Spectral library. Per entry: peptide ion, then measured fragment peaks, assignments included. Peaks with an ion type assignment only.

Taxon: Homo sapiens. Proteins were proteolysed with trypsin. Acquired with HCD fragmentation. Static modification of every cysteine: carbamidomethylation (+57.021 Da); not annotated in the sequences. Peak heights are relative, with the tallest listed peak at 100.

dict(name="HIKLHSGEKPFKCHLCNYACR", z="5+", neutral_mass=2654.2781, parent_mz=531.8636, peakList=[(102.056, 17.6, "immonium E"), (110.072, 100.0, "immonium H"), (112.088, 5.3, "immonium R-NH3"), (120.081, 19.4, "immonium F"), (127.087, 7.6, "b3^3+"), (133.044, 9.1, "immonium C(cam)"), (136.076, 41.1, "immonium Y"), (158.093, 6.8, "y1-NH3"), (175.120, 35.6, "y1"), (223.156, 29.0, "a2"), (251.151, 19.8, "b2"), (315.199, 9.2, "b5^2+"), (335.150, 8.3, "y2"), (406.187, 18.8, "y3"), (569.242, 10.0, "y4"), (670.311, 5.6, "internal PFKCH"), (683.292, 13.3, "y5"), (843.320, 13.2, "y6"), (956.404, 5.3, "y7")])
Probability correct: 99%

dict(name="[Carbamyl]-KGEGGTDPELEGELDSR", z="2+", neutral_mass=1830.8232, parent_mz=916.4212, peakList=[(175.119, 5.9, "y1"), (187.071, 6.2, "internal GE"), (212.103, 8.3, "b2-NH3"), (227.102, 7.7, "internal PE"), (244.092, 2.5, "internal GEG"), (262.151, 43.6, "y2"), (331.125, 2.5, "internal GGTD"), (341.145, 14.5, "b3-NH3"), (358.171, 6.9, "b3"), (377.178, 7.5, "y3"), (398.165, 6.8, "b4-NH3"), (490.260, 8.4, "y4"), (572.773, 4.4, "y10^2+"), (670.276, 2.8, "b7-H2O"), (671.263, 18.2, "b7-NH3"), (676.325, 27.3, "y6"), (688.292, 8.4, "b7"), (805.363, 24.7, "y7"), (907.912, 12.6, "prec-NH3^2+"), (918.451, 14.1, "y8"), (1047.489, 5.1, "y9"), (1144.547, 100.0, "y10"), (1259.571, 16.1, "y11"), (1360.627, 8.0, "y12"), (1417.640, 7.8, "y13"), (1474.658, 7.6, "y14"), (1475.665, 8.1, "y14 isotope")])
Probability correct: 99%

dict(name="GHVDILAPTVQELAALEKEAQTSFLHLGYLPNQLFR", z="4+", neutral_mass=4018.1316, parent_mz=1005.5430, peakList=[(110.072, 28.7, "immonium H"), (120.081, 12.3, "immonium F"), (167.093, 15.3, "a2"), (195.088, 100.0, "b2"), (294.156, 40.1, "b3"), (342.203, 11.3, "internal DIL"), (409.182, 36.9, "b4"), (494.273, 10.8, "a5"), (522.267, 54.4, "b5"), (635.353, 40.5, "b6"), (679.379, 16.1, "y11^2+"), (706.386, 49.5, "b7"), (758.408, 9.3, "b15^2+"), (774.432, 30.9, "y6"), (887.500, 11.2, "y7"), (1003.541, 10.3, "b10"), (1050.570, 12.2, "y8"), (1067.564, 10.1, "y18^2+"), (1105.273, 27.1, "y29^3+"), (1107.593, 51.1, "y9"), (1128.941, 25.2, "y30^3+"), (1166.612, 12.0, "y31^3+"), (1196.131, 10.9, "y20^2+"), (1220.677, 18.5, "y10"), (1252.660, 8.5, "y21^2+"), (1288.188, 8.5, "y22^2+"), (1323.690, 9.6, "y23^2+"), (1324.194, 19.5, "y23^2+ isotope"), (1357.724, 13.4, "y11"), (1444.755, 10.7, "b14"), (1657.364, 11.3, "y29^2+")])
Probability correct: 99%

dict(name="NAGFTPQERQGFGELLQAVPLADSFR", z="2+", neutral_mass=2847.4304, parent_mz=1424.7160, peakList=[(112.087, 1.5, "immonium R-NH3"), (120.080, 12.8, "immonium F"), (158.092, 6.4, "a2"), (169.060, 6.4, "b2-NH3"), (175.118, 15.2, "y1"), (183.148, 3.1, "internal PL-CO"), (186.087, 6.8, "b2"), (187.071, 1.4, "internal GE"), (207.112, 7.6, "internal SF-CO"), (211.144, 3.0, "internal PL"), (226.118, 4.5, "internal PQ"), (235.107, 2.6, "internal SF"), (243.108, 4.0, "b3"), (305.160, 1.4, "y2-NH3"), (322.185, 2.8, "y2"), (355.160, 1.4, "internal PQE"), (391.205, 1.7, "y3-H2O"), (397.208, 5.5, "internal PLAD"), (409.217, 100.0, "y3"), (524.244, 5.3, "y4"), (595.281, 4.4, "y5"), (788.382, 7.6, "y7-NH3"), (805.416, 29.7, "y7"), (904.482, 4.7, "y8"), (975.523, 5.1, "y9"), (1001.475, 4.4, "b9"), (1002.531, 14.4, "y18^2+"), (1103.577, 3.6, "y10"), (1179.602, 5.4, "y21^2+"), (1180.107, 8.9, "y21^2+ isotope"), (1329.740, 6.5, "y12"), (1332.166, 1.6, "y24^2+"), (1416.205, 38.3, "prec-NH3^2+"), (1519.695, 5.9, "b14"), (1719.888, 3.0, "y16"), (1830.925, 1.5, "y17-NH3"), (2044.010, 3.4, "b19"), (2440.201, 5.3, "b23"), (2441.197, 10.7, "b23 isotope")])
Probability correct: 99%